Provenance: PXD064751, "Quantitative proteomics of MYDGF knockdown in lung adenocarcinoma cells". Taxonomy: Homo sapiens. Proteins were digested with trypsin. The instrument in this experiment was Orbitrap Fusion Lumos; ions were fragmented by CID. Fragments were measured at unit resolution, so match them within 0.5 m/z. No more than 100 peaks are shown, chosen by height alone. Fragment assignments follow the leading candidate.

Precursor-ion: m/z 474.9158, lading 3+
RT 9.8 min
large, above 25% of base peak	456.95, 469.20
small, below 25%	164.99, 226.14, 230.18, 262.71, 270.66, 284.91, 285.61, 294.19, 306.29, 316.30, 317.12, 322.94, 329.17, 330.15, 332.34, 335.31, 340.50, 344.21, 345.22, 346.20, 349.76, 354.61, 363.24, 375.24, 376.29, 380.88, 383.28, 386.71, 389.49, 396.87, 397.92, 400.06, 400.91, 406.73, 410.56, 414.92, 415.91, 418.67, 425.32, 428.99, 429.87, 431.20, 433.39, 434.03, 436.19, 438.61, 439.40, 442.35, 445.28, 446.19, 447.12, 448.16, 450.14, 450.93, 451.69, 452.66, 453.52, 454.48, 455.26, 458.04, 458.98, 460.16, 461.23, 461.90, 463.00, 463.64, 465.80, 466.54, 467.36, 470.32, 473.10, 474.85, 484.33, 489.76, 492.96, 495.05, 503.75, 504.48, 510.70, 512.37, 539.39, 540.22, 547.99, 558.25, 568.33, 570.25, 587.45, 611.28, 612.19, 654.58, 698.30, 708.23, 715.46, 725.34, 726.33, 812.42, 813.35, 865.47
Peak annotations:
329.17	y3
270.66	y6++
611.28	y7
306.29	y7++
725.34	y8
363.24	y8++
344.21	b1
570.25	b3
698.30	b4
812.42	b5
547.99	b9++
445.28	a2
469.20	parent-H2O+++
612.19	y7 iso1
726.33	y8 iso1
813.35	b5 iso1
Leading candidate: [+229.1629]-NEPQNAT[-18.0106]GAPGR, probability 80%
Measured neutral mass: 1421.726 Da